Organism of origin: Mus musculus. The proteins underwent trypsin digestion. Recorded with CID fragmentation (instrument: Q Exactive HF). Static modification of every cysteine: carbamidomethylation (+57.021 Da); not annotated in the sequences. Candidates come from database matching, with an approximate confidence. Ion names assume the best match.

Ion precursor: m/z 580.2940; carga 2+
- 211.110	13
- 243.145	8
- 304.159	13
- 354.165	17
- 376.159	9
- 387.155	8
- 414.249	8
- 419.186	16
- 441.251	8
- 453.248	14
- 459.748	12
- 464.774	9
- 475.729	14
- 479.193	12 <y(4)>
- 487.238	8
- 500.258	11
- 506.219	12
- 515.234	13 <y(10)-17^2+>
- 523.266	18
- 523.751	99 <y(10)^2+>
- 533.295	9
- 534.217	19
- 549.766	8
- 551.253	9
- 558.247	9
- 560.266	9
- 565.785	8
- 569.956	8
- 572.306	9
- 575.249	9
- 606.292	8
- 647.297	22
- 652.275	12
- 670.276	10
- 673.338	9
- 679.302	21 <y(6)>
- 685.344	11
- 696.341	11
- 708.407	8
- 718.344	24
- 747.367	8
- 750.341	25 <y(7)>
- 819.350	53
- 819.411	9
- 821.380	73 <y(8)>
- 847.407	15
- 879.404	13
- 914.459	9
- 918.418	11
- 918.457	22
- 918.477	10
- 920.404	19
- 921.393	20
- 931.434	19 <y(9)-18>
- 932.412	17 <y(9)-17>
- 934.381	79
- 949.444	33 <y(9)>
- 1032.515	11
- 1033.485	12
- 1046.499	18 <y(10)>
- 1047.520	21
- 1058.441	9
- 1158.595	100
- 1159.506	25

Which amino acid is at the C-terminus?
K, lysine.

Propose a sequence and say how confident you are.
IPQAATVCGDK
P(correct): 99%

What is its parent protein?
Protein transport protein Sec16B (Sec16b, Q91XT4), residues 502 to 512.

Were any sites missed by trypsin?
No missed sites.

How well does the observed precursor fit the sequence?
The calculated m/z comes out at 580.2924, for an error of +2.7 ppm.